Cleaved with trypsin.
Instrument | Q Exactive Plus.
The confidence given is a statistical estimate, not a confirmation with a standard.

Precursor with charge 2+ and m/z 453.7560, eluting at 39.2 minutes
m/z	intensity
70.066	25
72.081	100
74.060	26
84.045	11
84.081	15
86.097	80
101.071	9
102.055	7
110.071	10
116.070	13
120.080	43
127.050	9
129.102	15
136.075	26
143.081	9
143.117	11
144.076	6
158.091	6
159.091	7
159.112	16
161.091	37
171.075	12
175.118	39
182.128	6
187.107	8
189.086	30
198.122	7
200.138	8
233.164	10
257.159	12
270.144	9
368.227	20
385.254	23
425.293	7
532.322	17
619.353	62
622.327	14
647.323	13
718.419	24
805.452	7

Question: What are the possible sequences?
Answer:
1. TSVSFPLR	very high, 99%

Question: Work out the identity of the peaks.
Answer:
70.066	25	imm P
72.081	100	imm V
74.060	26	a1
84.045	11	n/a
84.081	15	n/a
86.097	80	imm L/I
101.071	9	n/a
102.055	7	n/a
110.071	10	n/a
116.070	13	n/a
120.080	43	imm F
127.050	9	n/a
129.102	15	n/a
136.075	26	n/a
143.081	9	n/a
143.117	11	n/a
144.076	6	n/a
158.091	6	y1-NH3
159.091	7	n/a
159.112	16	internal SV-CO
161.091	37	a2
171.075	12	b2-H2O
175.118	39	y1
182.128	6	n/a
187.107	8	internal SV
189.086	30	b2
198.122	7	n/a
200.138	8	n/a
233.164	10	n/a
257.159	12	n/a
270.144	9	b3-H2O
368.227	20	y3-NH3
385.254	23	y3
425.293	7	n/a
532.322	17	y4
619.353	62	y5
622.327	14	n/a
647.323	13	n/a
718.419	24	y6
805.452	7	y7

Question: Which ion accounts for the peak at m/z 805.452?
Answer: The peak at m/z 805.452 is assigned to y7, which represents the last 7 residues (SVSFPLR), charge 1+.

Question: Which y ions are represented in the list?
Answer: y1, y3, y4, y5, y6 and y7.

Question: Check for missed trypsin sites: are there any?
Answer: No site was missed.